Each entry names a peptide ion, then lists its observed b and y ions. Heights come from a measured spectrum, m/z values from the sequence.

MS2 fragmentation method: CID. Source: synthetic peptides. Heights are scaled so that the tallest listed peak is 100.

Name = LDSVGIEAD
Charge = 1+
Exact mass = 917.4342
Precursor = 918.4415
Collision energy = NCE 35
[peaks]
productMz 334.124, RelativeIntensity 1.0, assignment y3
productMz 447.209, RelativeIntensity 3.0, assignment y4
productMz 472.240, RelativeIntensity 7.0, assignment b5
productMz 504.230, RelativeIntensity 14.0, assignment y5
productMz 585.324, RelativeIntensity 41.0, assignment b6
productMz 603.298, RelativeIntensity 15.0, assignment y6
productMz 690.330, RelativeIntensity 26.0, assignment y7
productMz 714.367, RelativeIntensity 100.0, assignment b7
productMz 785.404, RelativeIntensity 90.0, assignment b8
productMz 805.357, RelativeIntensity 3.0, assignment y8
$$$$

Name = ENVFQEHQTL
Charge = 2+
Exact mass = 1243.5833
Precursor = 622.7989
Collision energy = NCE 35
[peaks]
productMz 233.150, RelativeIntensity 9.1, assignment y2
productMz 244.093, RelativeIntensity 15.9, assignment b2
productMz 314.158, RelativeIntensity 2.3, assignment y5^2
productMz 343.161, RelativeIntensity 29.5, assignment b3
productMz 361.208, RelativeIntensity 4.5, assignment y3
productMz 378.188, RelativeIntensity 4.5, assignment y6^2
productMz 442.698, RelativeIntensity 15.9, assignment b7^2
productMz 451.722, RelativeIntensity 9.1, assignment y7^2
productMz 490.230, RelativeIntensity 18.2, assignment b4
productMz 498.267, RelativeIntensity 34.1, assignment y4
productMz 501.256, RelativeIntensity 18.2, assignment y8^2
productMz 557.252, RelativeIntensity 100.0, assignment b9^2
productMz 558.278, RelativeIntensity 9.1, assignment y9^2
productMz 627.310, RelativeIntensity 4.5, assignment y5
productMz 747.331, RelativeIntensity 9.1, assignment b6
productMz 755.368, RelativeIntensity 65.9, assignment y6
productMz 884.390, RelativeIntensity 15.9, assignment b7
productMz 902.437, RelativeIntensity 79.5, assignment y7
productMz 1001.505, RelativeIntensity 20.5, assignment y8
productMz 1012.448, RelativeIntensity 13.6, assignment b8
productMz 1113.496, RelativeIntensity 2.3, assignment b9
$$$$

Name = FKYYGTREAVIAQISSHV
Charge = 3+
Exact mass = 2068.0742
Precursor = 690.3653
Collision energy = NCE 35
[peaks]
productMz 215.108, RelativeIntensity 5.0, assignment y4^2
productMz 255.145, RelativeIntensity 3.0, assignment y2
productMz 276.171, RelativeIntensity 8.0, assignment b2
productMz 342.177, RelativeIntensity 2.0, assignment y3
productMz 371.198, RelativeIntensity 2.0, assignment y7^2
productMz 380.687, RelativeIntensity 1.0, assignment b6^2
productMz 427.740, RelativeIntensity 5.0, assignment y8^2
productMz 429.209, RelativeIntensity 7.0, assignment y4
productMz 439.234, RelativeIntensity 5.0, assignment b3
productMz 458.737, RelativeIntensity 2.0, assignment b7^2
productMz 477.274, RelativeIntensity 3.0, assignment y9^2
productMz 512.793, RelativeIntensity 2.0, assignment y10^2
productMz 523.259, RelativeIntensity 3.0, assignment b8^2
productMz 542.293, RelativeIntensity 9.0, assignment y5
productMz 558.777, RelativeIntensity 6.0, assignment b9^2
productMz 577.314, RelativeIntensity 4.0, assignment y11^2
productMz 602.297, RelativeIntensity 5.0, assignment b4
productMz 608.311, RelativeIntensity 36.0, assignment b10^2
productMz 655.365, RelativeIntensity 9.0, assignment y12^2
productMz 659.319, RelativeIntensity 8.0, assignment b5
productMz 664.854, RelativeIntensity 12.0, assignment b11^2
productMz 670.352, RelativeIntensity 15.0, assignment y6
productMz 700.372, RelativeIntensity 6.0, assignment b12^2
productMz 705.889, RelativeIntensity 2.0, assignment y13^2
productMz 734.399, RelativeIntensity 12.0, assignment y14^2
productMz 741.389, RelativeIntensity 14.0, assignment y7
productMz 760.366, RelativeIntensity 2.0, assignment b6
productMz 764.401, RelativeIntensity 13.0, assignment b13^2
productMz 815.931, RelativeIntensity 15.0, assignment y15^2
productMz 820.943, RelativeIntensity 12.0, assignment b14^2
productMz 854.473, RelativeIntensity 12.0, assignment y8
productMz 864.459, RelativeIntensity 4.0, assignment b15^2
productMz 897.463, RelativeIntensity 100.0, assignment y16^2
productMz 907.975, RelativeIntensity 4.0, assignment b16^2
productMz 916.468, RelativeIntensity 1.0, assignment b7
productMz 953.541, RelativeIntensity 6.0, assignment y9
productMz 961.510, RelativeIntensity 3.0, assignment y17^2
productMz 976.505, RelativeIntensity 6.0, assignment b17^2
productMz 1024.579, RelativeIntensity 1.0, assignment y10
productMz 1045.510, RelativeIntensity 1.0, assignment b8
productMz 1116.547, RelativeIntensity 1.0, assignment b9
productMz 1215.616, RelativeIntensity 4.0, assignment b10
$$$$

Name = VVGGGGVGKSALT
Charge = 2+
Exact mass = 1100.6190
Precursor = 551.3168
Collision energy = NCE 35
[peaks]
productMz 199.144, RelativeIntensity 12.9, assignment b2
productMz 233.150, RelativeIntensity 12.9, assignment y2
productMz 370.208, RelativeIntensity 6.5, assignment b5
productMz 399.727, RelativeIntensity 6.5, assignment b10^2
productMz 427.230, RelativeIntensity 16.1, assignment b6
productMz 435.246, RelativeIntensity 16.1, assignment b11^2
productMz 452.248, RelativeIntensity 12.9, assignment y11^2
productMz 491.788, RelativeIntensity 100.0, assignment b12^2
productMz 501.783, RelativeIntensity 9.7, assignment y12^2
productMz 519.314, RelativeIntensity 6.5, assignment y5
productMz 526.298, RelativeIntensity 64.5, assignment b7
productMz 576.335, RelativeIntensity 58.1, assignment y6
productMz 583.320, RelativeIntensity 3.2, assignment b8
productMz 675.404, RelativeIntensity 9.7, assignment y7
productMz 711.415, RelativeIntensity 9.7, assignment b9
productMz 732.425, RelativeIntensity 9.7, assignment y8
productMz 789.446, RelativeIntensity 9.7, assignment y9
productMz 798.447, RelativeIntensity 29.0, assignment b10
productMz 846.468, RelativeIntensity 6.5, assignment y10
productMz 869.484, RelativeIntensity 70.9, assignment b11
productMz 903.489, RelativeIntensity 74.2, assignment y11
productMz 982.568, RelativeIntensity 41.9, assignment b12
$$$$

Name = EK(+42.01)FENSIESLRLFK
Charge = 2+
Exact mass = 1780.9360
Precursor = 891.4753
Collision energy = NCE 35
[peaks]
productMz 294.181, RelativeIntensity 8.0, assignment y2
productMz 300.155, RelativeIntensity 10.0, assignment b2
productMz 407.265, RelativeIntensity 12.0, assignment y3
productMz 447.224, RelativeIntensity 17.0, assignment b3
productMz 503.308, RelativeIntensity 2.0, assignment y8^2
productMz 510.238, RelativeIntensity 2.0, assignment b8^2
productMz 546.824, RelativeIntensity 4.0, assignment y9^2
productMz 553.754, RelativeIntensity 1.0, assignment b9^2
productMz 563.366, RelativeIntensity 53.0, assignment y4
productMz 576.266, RelativeIntensity 6.0, assignment b4
productMz 603.846, RelativeIntensity 12.0, assignment y10^2
productMz 668.367, RelativeIntensity 6.0, assignment y11^2
productMz 676.450, RelativeIntensity 24.0, assignment y5
productMz 688.346, RelativeIntensity 7.0, assignment b11^2
productMz 690.309, RelativeIntensity 6.0, assignment b5
productMz 741.901, RelativeIntensity 58.0, assignment y12^2
productMz 744.888, RelativeIntensity 12.0, assignment b12^2
productMz 763.482, RelativeIntensity 100.0, assignment y6
productMz 777.341, RelativeIntensity 8.0, assignment b6
productMz 818.422, RelativeIntensity 11.0, assignment b13^2
productMz 826.954, RelativeIntensity 68.0, assignment y13^2
productMz 1005.609, RelativeIntensity 44.0, assignment y8
productMz 1019.468, RelativeIntensity 7.0, assignment b8
productMz 1092.641, RelativeIntensity 55.0, assignment y9
productMz 1106.500, RelativeIntensity 3.0, assignment b9
productMz 1206.684, RelativeIntensity 79.0, assignment y10
productMz 1219.584, RelativeIntensity 3.0, assignment b10
productMz 1335.727, RelativeIntensity 46.0, assignment y11
productMz 1375.685, RelativeIntensity 23.0, assignment b11
productMz 1482.795, RelativeIntensity 51.0, assignment y12
productMz 1488.769, RelativeIntensity 21.0, assignment b12
productMz 1635.838, RelativeIntensity 27.0, assignment b13
$$$$

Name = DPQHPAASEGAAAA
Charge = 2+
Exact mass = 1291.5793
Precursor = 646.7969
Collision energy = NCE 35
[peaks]
productMz 478.204, RelativeIntensity 2.0, assignment b4
productMz 489.230, RelativeIntensity 2.0, assignment y6
productMz 531.236, RelativeIntensity 7.0, assignment b11^2
productMz 566.755, RelativeIntensity 68.0, assignment b12^2
productMz 576.262, RelativeIntensity 2.0, assignment y7
productMz 589.283, RelativeIntensity 3.0, assignment y13^2
productMz 602.273, RelativeIntensity 100.0, assignment b13^2
productMz 717.331, RelativeIntensity 3.0, assignment b7
productMz 718.337, RelativeIntensity 2.0, assignment y9
productMz 804.363, RelativeIntensity 2.0, assignment b8
productMz 815.389, RelativeIntensity 3.0, assignment y10
productMz 933.406, RelativeIntensity 2.0, assignment b9
productMz 1061.465, RelativeIntensity 6.0, assignment b11
productMz 1132.502, RelativeIntensity 5.0, assignment b12
$$$$

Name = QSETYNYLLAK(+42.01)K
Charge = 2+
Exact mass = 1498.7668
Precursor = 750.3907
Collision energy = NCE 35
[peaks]
productMz 216.098, RelativeIntensity 1.0, assignment b2
productMz 317.218, RelativeIntensity 28.0, assignment y2
productMz 345.140, RelativeIntensity 4.0, assignment b3
productMz 388.255, RelativeIntensity 60.0, assignment y3
productMz 389.247, RelativeIntensity 2.0, assignment y6^2
productMz 446.188, RelativeIntensity 4.0, assignment b4
productMz 501.340, RelativeIntensity 66.0, assignment y4
productMz 527.800, RelativeIntensity 3.0, assignment y8^2
productMz 578.324, RelativeIntensity 8.0, assignment y9^2
productMz 609.251, RelativeIntensity 5.0, assignment b5
productMz 614.424, RelativeIntensity 58.0, assignment y5
productMz 642.845, RelativeIntensity 3.0, assignment y10^2
productMz 677.338, RelativeIntensity 3.0, assignment b11^2
productMz 686.361, RelativeIntensity 7.0, assignment y11^2
productMz 723.294, RelativeIntensity 6.0, assignment b6
productMz 777.487, RelativeIntensity 45.0, assignment y6
productMz 886.358, RelativeIntensity 3.0, assignment b7
productMz 891.530, RelativeIntensity 100.0, assignment y7
productMz 999.442, RelativeIntensity 8.0, assignment b8
productMz 1054.593, RelativeIntensity 48.0, assignment y8
productMz 1112.526, RelativeIntensity 14.0, assignment b9
productMz 1155.641, RelativeIntensity 34.0, assignment y9
productMz 1183.563, RelativeIntensity 9.0, assignment b10
productMz 1284.683, RelativeIntensity 22.0, assignment y10
productMz 1353.668, RelativeIntensity 18.0, assignment b11
productMz 1371.715, RelativeIntensity 4.0, assignment y11
$$$$

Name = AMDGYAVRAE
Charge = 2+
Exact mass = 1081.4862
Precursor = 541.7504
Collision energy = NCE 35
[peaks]
productMz 203.085, RelativeIntensity 15.0, assignment b2
productMz 219.098, RelativeIntensity 12.0, assignment y2
productMz 273.156, RelativeIntensity 4.0, assignment y5^2
productMz 318.112, RelativeIntensity 15.0, assignment b3
productMz 354.687, RelativeIntensity 5.0, assignment y6^2
productMz 375.199, RelativeIntensity 100.0, assignment y3
productMz 383.198, RelativeIntensity 2.0, assignment y7^2
productMz 432.705, RelativeIntensity 15.0, assignment b8^2
productMz 440.712, RelativeIntensity 12.0, assignment y8^2
productMz 468.224, RelativeIntensity 20.0, assignment b9^2
productMz 474.267, RelativeIntensity 69.0, assignment y4
productMz 506.232, RelativeIntensity 21.0, assignment y9^2
productMz 545.304, RelativeIntensity 18.0, assignment y5
productMz 609.234, RelativeIntensity 44.0, assignment b6
productMz 708.302, RelativeIntensity 71.0, assignment b7
productMz 765.389, RelativeIntensity 30.0, assignment y7
productMz 864.403, RelativeIntensity 39.0, assignment b8
productMz 880.416, RelativeIntensity 93.0, assignment y8
productMz 935.440, RelativeIntensity 16.0, assignment b9
$$$$

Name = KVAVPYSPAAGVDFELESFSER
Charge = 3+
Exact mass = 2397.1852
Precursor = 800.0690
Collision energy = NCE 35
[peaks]
productMz 228.171, RelativeIntensity 3.0, assignment b2
productMz 299.208, RelativeIntensity 3.0, assignment b3
productMz 304.162, RelativeIntensity 11.0, assignment y2
productMz 329.700, RelativeIntensity 2.0, assignment b6^2
productMz 373.216, RelativeIntensity 5.0, assignment b7^2
productMz 377.672, RelativeIntensity 1.0, assignment y6^2
productMz 391.194, RelativeIntensity 41.0, assignment y3
productMz 398.276, RelativeIntensity 37.0, assignment b4
productMz 421.742, RelativeIntensity 1.0, assignment b8^2
productMz 434.214, RelativeIntensity 4.0, assignment y7^2
productMz 457.261, RelativeIntensity 4.0, assignment b9^2
productMz 492.779, RelativeIntensity 5.0, assignment b10^2
productMz 495.329, RelativeIntensity 5.0, assignment b5
productMz 498.735, RelativeIntensity 14.0, assignment y8^2
productMz 521.290, RelativeIntensity 3.0, assignment b11^2
productMz 538.262, RelativeIntensity 50.0, assignment y4
productMz 570.824, RelativeIntensity 15.0, assignment b12^2
productMz 572.269, RelativeIntensity 9.0, assignment y9^2
productMz 625.294, RelativeIntensity 93.0, assignment y5
productMz 628.338, RelativeIntensity 66.0, assignment b13^2
productMz 629.783, RelativeIntensity 39.0, assignment y10^2
productMz 658.392, RelativeIntensity 12.0, assignment b6
productMz 679.317, RelativeIntensity 10.0, assignment y11^2
productMz 701.872, RelativeIntensity 12.0, assignment b14^2
productMz 707.828, RelativeIntensity 11.0, assignment y12^2
productMz 743.346, RelativeIntensity 74.0, assignment y13^2
productMz 745.424, RelativeIntensity 21.0, assignment b7
productMz 754.337, RelativeIntensity 77.0, assignment y6
productMz 766.393, RelativeIntensity 61.0, assignment b15^2
productMz 778.865, RelativeIntensity 64.0, assignment y14^2
productMz 822.935, RelativeIntensity 21.0, assignment b16^2
productMz 827.391, RelativeIntensity 9.0, assignment y15^2
productMz 842.477, RelativeIntensity 8.0, assignment b8
productMz 867.421, RelativeIntensity 49.0, assignment y7
productMz 870.907, RelativeIntensity 12.0, assignment y16^2
productMz 887.457, RelativeIntensity 100.0, assignment b17^2
productMz 913.514, RelativeIntensity 16.0, assignment b9
productMz 930.973, RelativeIntensity 76.0, assignment b18^2
productMz 952.439, RelativeIntensity 8.0, assignment y17^2
productMz 984.551, RelativeIntensity 10.0, assignment b10
productMz 996.463, RelativeIntensity 25.0, assignment y8
productMz 1000.965, RelativeIntensity 38.0, assignment y18^2
productMz 1004.507, RelativeIntensity 73.0, assignment b19^2
productMz 1041.573, RelativeIntensity 14.0, assignment b11
productMz 1048.023, RelativeIntensity 52.0, assignment b20^2
productMz 1050.500, RelativeIntensity 15.0, assignment y19^2
productMz 1086.018, RelativeIntensity 6.0, assignment y20^2
productMz 1112.544, RelativeIntensity 28.0, assignment b21^2
productMz 1135.552, RelativeIntensity 13.0, assignment y21^2
productMz 1140.641, RelativeIntensity 14.0, assignment b12
productMz 1143.532, RelativeIntensity 15.0, assignment y9
productMz 1255.668, RelativeIntensity 7.0, assignment b13
productMz 1258.559, RelativeIntensity 16.0, assignment y10
productMz 1357.627, RelativeIntensity 1.0, assignment y11
productMz 1402.737, RelativeIntensity 2.0, assignment b14
productMz 1414.649, RelativeIntensity 2.0, assignment y12
productMz 1485.686, RelativeIntensity 2.0, assignment y13
$$$$